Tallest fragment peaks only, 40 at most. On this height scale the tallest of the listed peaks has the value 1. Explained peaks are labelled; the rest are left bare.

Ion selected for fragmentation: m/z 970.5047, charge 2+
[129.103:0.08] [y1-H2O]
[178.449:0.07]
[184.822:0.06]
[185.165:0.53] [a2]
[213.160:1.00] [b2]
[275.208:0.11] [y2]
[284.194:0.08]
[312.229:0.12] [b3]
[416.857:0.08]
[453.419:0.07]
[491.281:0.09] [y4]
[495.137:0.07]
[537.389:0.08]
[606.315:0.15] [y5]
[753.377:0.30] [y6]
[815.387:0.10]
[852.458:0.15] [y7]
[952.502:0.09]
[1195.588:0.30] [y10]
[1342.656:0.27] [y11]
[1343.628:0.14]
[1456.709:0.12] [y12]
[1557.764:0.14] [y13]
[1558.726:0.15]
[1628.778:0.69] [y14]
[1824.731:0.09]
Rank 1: VLVATNFDEVVFDTN(+0.98)KK, good
PTMs: deamidation on N15; Mass error: +0.5 ppm; Matched intensity: 79%; Bonds covered: 11 of 16; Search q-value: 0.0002; From protein: Protein disulfide-isomerase (LOC113501048, A0A7E5WAY7); Residues: 369-385; Order taken from the database: V1-L2, D8-V10, T14-N15

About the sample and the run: The study's record names Spodoptera frugiperda and Trichoplusia ni. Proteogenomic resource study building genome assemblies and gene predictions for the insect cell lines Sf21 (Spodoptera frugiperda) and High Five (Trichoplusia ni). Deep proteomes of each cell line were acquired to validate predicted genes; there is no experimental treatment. Experimental condition: strain: High Five; material: cells; extract: tryptic peptides, high pH reversed-phase prefractionated; method: MaxQuant Andromeda peak list, HCD FTMS. The digest was prepared with trypsin. Multiply charged fragments may be listed at their singly charged m/z, since the data were charge-deconvoluted.